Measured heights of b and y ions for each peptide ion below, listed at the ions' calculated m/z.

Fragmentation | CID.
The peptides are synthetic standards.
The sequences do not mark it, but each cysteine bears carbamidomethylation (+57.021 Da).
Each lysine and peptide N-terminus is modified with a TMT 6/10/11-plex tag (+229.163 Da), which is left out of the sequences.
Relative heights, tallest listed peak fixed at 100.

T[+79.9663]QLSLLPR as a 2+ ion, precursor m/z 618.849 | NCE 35
175.119 5 y1
272.172 49 y2
293.190 1 y5²⁺
349.732 2 y6²⁺
385.256 38 y3
411.184 45 b1
498.340 31 y4
539.243 15 b2
585.372 84 y5
652.327 39 b3
698.456 20 y6
739.359 4 b4
826.515 100 y7
852.443 10 b5
965.527 84 b6
1062.580 11 b7

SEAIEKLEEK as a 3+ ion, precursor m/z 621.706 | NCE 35
317.202 11 b1
317.684 3 y3²⁺
376.276 60 y1
446.245 45 b2
505.318 55 y2
517.282 31 b3
552.855 97 y5²⁺
558.837 93 b6²⁺
615.379 80 b7²⁺
617.376 11 y6²⁺
630.366 26 b4
634.361 37 y3
673.918 23 y7²⁺
679.900 100 b8²⁺
709.437 94 y8²⁺
744.422 69 b9²⁺
747.445 31 y4
759.409 45 b5
773.958 44 y9²⁺
1104.703 2 y5
1116.667 3 b6
1233.745 3 y6
1346.830 1 y7
1358.793 3 b8
1487.836 1 b9

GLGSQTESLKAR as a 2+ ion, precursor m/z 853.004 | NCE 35
246.156 3 y2
287.192 19 b1
400.276 26 b2
457.297 18 b3
517.314 3 y7²⁺
544.329 19 b4
581.343 2 y8²⁺
603.414 13 y3
624.859 4 y9²⁺
653.370 8 y10²⁺
672.388 33 b5
709.912 8 y11²⁺
716.498 24 y4
730.430 42 b10²⁺
765.948 56 b11²⁺
773.435 33 b6
803.530 100 y5
902.478 68 b7
932.573 15 y6
989.510 22 b8
1033.620 36 y7
1102.594 12 b9
1161.679 17 y8
1248.711 22 y9
1305.732 61 y10
1418.816 14 y11
1459.852 17 b10
1530.889 49 b11

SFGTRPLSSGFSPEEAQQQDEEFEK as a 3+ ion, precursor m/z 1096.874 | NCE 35
317.202 1 b1
376.276 17 y1
389.724 1 b5²⁺
464.271 3 b2
494.793 2 b7²⁺
505.318 14 y2
521.292 2 b3
538.309 2 b8²⁺
581.825 2 b9²⁺
610.335 3 b10²⁺
622.340 3 b4
641.312 1 y8²⁺
652.387 33 y3
683.869 10 b11²⁺
705.341 3 y9²⁺
727.385 16 b12²⁺
740.859 1 y10²⁺
775.912 2 b13²⁺
778.441 10 b5
781.429 23 y4
805.381 1 y11²⁺
840.433 31 b14²⁺
869.902 1 y12²⁺
875.494 2 b6
904.954 40 b15²⁺
910.472 62 y5
918.428 14 y13²⁺
940.473 33 b16²⁺
961.944 4 y14²⁺
988.578 6 b7
1004.502 28 b17²⁺
1025.499 36 y6
1035.479 2 y15²⁺
1063.989 3 y16²⁺
1068.532 17 b18²⁺
1075.610 3 b8
1107.505 1 y17²⁺
1132.561 13 b19²⁺
1153.557 18 y7
1162.642 4 b9
1190.074 100 b20²⁺
1219.663 4 b10
1254.596 24 b21²⁺
1256.090 5 y20²⁺
1281.616 16 y8
1319.117 35 b22²⁺
1334.140 1 y21²⁺
1366.732 12 b11
1384.664 4 y22²⁺
1392.651 24 b23²⁺
1409.675 10 y9
1413.175 8 y23²⁺
1453.764 26 b12
1457.172 31 b24²⁺
1480.712 23 y10
1486.709 13 y24²⁺
1550.816 2 b13
1609.754 8 y11
1679.859 6 b14
1738.797 2 y12
1808.902 8 b15
1835.850 7 y13
1879.939 5 b16
1922.882 2 y14

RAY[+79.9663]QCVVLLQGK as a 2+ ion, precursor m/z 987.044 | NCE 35
376.276 65 y1
386.271 27 b1
433.297 52 y2
443.800 3 y6²⁺
457.308 5 b2
493.334 2 y7²⁺
544.252 17 b6²⁺
561.356 48 y3
573.349 4 y8²⁺
593.786 16 b7²⁺
637.379 6 y9²⁺
650.328 11 b8²⁺
674.440 75 y4
700.338 12 b3
706.870 4 b9²⁺
758.893 17 y10²⁺
770.899 10 b10²⁺
787.524 100 y5
794.412 13 y11²⁺
799.410 16 b11²⁺
828.397 13 b4
886.592 64 y6
1087.496 43 b6
1145.691 9 y8
1186.564 76 b7
1273.750 10 y9
1299.648 71 b8
1412.732 63 b9
1516.780 18 y10
1540.791 37 b10
1587.817 34 y11
1597.812 49 b11

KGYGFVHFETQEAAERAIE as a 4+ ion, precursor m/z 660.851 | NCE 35
261.145 1 y2
416.582 15 b7³⁺
488.283 4 y4
506.305 7 b5²⁺
508.754 39 y9²⁺
542.301 16 b10³⁺
543.934 2 y14³⁺
555.839 23 b6²⁺
559.278 1 y10²⁺
584.987 22 b11³⁺
587.428 7 b1
611.964 10 y16³⁺
617.325 26 y5
623.799 2 y11²⁺
624.369 100 b7²⁺
628.002 59 b12³⁺
644.450 70 b2
651.681 26 b13³⁺
675.360 7 b14³⁺
688.362 14 y6
697.903 6 b8²⁺
718.374 6 b15³⁺
759.400 19 y7
762.424 17 b9²⁺
770.407 7 b16³⁺
794.087 58 b17³⁺
812.948 6 b10²⁺
831.781 41 b18³⁺
876.977 2 b11²⁺
888.442 12 y8
888.931 6 y15²⁺
917.442 1 y16²⁺
941.499 1 b12²⁺
977.017 8 b13²⁺
1016.501 4 y9
1110.671 1 b6
1117.548 7 y10
1246.591 2 y11
1247.730 2 b7

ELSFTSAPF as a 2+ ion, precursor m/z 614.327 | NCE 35
263.139 65 y2
334.176 2 y3
522.256 3 y5
706.397 2 b4
807.445 2 b5
894.477 4 b6
965.514 100 b7

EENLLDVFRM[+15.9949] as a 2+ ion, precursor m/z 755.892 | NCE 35
359.213 6 b1
469.223 3 y3
488.255 11 b2
568.291 56 y4
602.298 6 b3
673.369 40 b9²⁺
683.318 8 y5
715.382 22 b4
796.402 4 y6
828.466 11 b5
909.486 4 y7
943.493 100 b6
1023.529 6 y8
1042.562 12 b7
1152.572 4 y9
1189.630 5 b8

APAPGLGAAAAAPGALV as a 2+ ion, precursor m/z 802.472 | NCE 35
301.207 2 b1
456.282 59 y5
469.297 8 b3
527.319 18 y6
598.356 4 y7
623.371 1 b5
669.393 3 y8
736.456 2 b6
740.430 1 y9
864.514 3 b8
868.489 2 y11
935.551 4 b9
1006.588 8 b10
1077.625 25 b11
1135.647 8 y14
1148.662 100 b12
1303.737 3 y16

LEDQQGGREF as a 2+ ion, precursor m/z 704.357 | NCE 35
343.254 7 b1
451.230 1 y3
472.297 14 b2
508.251 5 y4
533.233 1 y9²⁺
557.296 17 b8²⁺
565.273 7 y5
587.324 100 b3
621.817 23 b9²⁺
693.331 2 y6
715.382 6 b4
821.390 60 y7
843.441 12 b5
900.462 5 b6
936.417 11 y8
957.484 5 b7
1065.460 11 y9

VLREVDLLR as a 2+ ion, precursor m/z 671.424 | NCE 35
288.203 1 y2
329.239 2 b1
401.287 79 y3
442.323 1 b2
471.285 6 b6²⁺
516.314 2 y4
527.827 3 b7²⁺
584.369 7 b8²⁺
598.424 4 b3
615.382 6 y5
727.466 5 b4
744.425 3 y6
826.535 3 b5
900.526 1 y7
941.562 100 b6
1054.646 2 b7
1167.730 16 b8